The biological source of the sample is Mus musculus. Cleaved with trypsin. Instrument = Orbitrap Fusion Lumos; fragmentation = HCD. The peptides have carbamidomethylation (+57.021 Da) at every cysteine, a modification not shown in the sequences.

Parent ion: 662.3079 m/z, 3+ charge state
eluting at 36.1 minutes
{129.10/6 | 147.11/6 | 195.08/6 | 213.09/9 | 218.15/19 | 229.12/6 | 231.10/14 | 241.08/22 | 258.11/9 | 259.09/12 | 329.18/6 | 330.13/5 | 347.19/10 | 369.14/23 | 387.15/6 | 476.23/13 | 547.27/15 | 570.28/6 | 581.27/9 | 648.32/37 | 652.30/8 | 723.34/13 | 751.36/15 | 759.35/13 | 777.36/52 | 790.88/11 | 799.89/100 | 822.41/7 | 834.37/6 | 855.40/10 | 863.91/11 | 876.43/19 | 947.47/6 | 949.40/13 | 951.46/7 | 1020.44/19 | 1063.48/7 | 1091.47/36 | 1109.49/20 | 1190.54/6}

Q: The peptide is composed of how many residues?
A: 18 residues long.

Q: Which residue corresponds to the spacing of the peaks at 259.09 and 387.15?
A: Difference 128.06, in line with glutamine (Q) (residue mass 128.06).

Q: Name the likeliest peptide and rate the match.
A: EEQPPRDDAAVETAEEAK
Confidence: 99%
Could also be: n/a

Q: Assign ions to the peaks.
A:
| m/z | ion |
|---|---|
| 147.11 | y1 +K |
| 218.15 | y2 +A |
| 347.19 | y3 +E |
| 476.23 | y4 +E |
| 547.27 | y5 +A |
| 648.32 | y6 +T |
| 777.36 | y7 +E |
| 876.43 | y8 +V |
| 947.47 | y9 +A |
| 751.36 | y14^2 |
| 799.89 | y15^2 +P |
| 863.91 | y16^2 +Q |
| 259.09 | b2 +EE |
| 387.15 | b3 +Q |
| 1109.49 | b10 |
| 129.10 | y1-H2O |
| 329.18 | y3-H2O |
| 759.35 | y7-H2O |
| 790.88 | y15-H2O^2 |
| 855.40 | y16-NH3^2 |
| 241.08 | b2-H2O |
| 369.14 | b3-H2O |
| 834.37 | b7-H2O |
| 949.40 | b8-H2O |
| 1020.44 | b9-H2O |
| 1091.47 | b10-H2O |
| 1190.54 | b11-H2O |
| 231.10 | a2 |
| 229.12 | internal-VE |
| 258.11 | internal-EQ |
| 330.13 | internal-AEE |
| 581.27 | internal-PPRDD |
| 652.30 | internal-PPRDDA |

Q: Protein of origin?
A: Biogenesis of lysosome-related organelles complex 1 subunit 2 (Bloc1s2, Q9CWG9), residues 14 to 31.